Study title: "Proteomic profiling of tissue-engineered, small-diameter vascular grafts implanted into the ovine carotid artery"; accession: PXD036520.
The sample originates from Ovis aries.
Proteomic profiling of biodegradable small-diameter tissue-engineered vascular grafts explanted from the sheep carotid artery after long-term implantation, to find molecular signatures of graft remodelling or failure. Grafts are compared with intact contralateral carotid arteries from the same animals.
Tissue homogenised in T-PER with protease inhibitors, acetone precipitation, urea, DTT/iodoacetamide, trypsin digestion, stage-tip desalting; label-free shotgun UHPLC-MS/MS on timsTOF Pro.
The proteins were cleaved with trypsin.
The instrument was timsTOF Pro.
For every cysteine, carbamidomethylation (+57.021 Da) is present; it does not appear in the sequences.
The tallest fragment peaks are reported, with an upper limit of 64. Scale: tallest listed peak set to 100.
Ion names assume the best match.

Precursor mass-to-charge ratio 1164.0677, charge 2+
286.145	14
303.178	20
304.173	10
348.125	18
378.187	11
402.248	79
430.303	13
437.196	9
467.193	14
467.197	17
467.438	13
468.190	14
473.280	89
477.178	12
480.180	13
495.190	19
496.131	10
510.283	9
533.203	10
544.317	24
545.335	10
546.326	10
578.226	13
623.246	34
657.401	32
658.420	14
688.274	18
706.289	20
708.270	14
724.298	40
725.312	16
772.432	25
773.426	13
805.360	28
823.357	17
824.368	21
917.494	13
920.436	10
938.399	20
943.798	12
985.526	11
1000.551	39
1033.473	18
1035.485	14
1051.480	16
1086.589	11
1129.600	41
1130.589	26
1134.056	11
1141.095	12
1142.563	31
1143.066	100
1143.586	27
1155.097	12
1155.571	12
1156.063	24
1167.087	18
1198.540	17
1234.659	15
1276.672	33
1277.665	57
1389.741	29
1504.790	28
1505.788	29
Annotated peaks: 303.18 y2 +QR, 402.25 y3 +V, 473.28 y4 +A, 544.32 y5 +A, 657.40 y6 +L, 772.43 y7 +D, 1000.55 y9 +GK[Carbamyl], 1129.60 y10 +E, 1276.67 y11 +F, 1389.74 y12 +L, 1504.79 y13 +D, 348.13 b3 +TDM, 495.19 b4 +F, 623.25 b5 +Q, 724.30 b6 +T, 823.36 b7 +V, 938.40 b8 +D, 1051.48 b9 +L, 1198.54 b10 +F, 477.18 b4-H2O, 706.29 b6-H2O, 805.36 b7-H2O, 1033.47 b9-H2O, 467.20 a4, 1155.57 precursor-NH3++, 1156.06 precursor-NH3++ isotope, 1505.79 y13 isotope
Likeliest peptide: TDMFQTVDLFEGK[Carbamyl]DLAAVQR - very likely
Modified residues: carbamylation on K13; Calculated mass: 2326.1263 Da; Mass error: -2.4 ppm; Explained intensity: 55%; Cleavages seen: 15 of 19; Measured neutral mass: 2326.121 Da; Stretches of unproven order: T1-M3, G12-K13, Q19-R20